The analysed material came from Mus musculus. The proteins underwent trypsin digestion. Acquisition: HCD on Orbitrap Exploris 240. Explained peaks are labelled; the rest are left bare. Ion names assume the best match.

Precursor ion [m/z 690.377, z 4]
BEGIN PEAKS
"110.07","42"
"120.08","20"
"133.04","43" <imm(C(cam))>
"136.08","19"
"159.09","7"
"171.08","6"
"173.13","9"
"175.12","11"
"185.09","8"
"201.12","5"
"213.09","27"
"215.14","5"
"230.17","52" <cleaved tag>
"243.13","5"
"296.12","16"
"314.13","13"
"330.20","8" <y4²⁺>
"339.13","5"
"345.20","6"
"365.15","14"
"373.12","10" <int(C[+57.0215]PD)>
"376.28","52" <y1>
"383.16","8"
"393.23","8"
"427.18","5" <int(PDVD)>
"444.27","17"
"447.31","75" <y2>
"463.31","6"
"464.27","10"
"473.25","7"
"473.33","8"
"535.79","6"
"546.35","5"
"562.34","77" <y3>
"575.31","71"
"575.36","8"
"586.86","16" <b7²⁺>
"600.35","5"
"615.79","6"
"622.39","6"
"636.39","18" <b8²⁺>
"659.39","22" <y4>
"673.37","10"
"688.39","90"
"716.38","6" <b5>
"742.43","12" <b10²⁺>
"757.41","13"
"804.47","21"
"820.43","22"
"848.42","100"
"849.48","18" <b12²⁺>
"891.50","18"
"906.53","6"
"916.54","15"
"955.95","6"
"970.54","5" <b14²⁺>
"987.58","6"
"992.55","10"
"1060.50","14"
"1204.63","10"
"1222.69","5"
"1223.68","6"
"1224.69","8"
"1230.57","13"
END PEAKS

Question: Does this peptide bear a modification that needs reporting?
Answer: Yes. Modification list: a TMT 6/10/11-plex tag on the N-terminus, a TMT 6/10/11-plex tag on K7, carbamidomethylation on C15 and a TMT 6/10/11-plex tag on K19.

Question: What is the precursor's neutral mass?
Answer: The neutral mass is 2757.479 Da, from (m/z − 1.00728) × 4.

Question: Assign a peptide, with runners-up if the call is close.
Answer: [+229.1629]-GTNVDVK[+229.1629]VPDVDLEC[+57.0215]PDAK[+229.1629]
Estimated confidence: firm

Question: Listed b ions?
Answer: b5, b7, b8, b10, b12 and b14.

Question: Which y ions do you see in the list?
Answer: y1, y2, y3 and y4.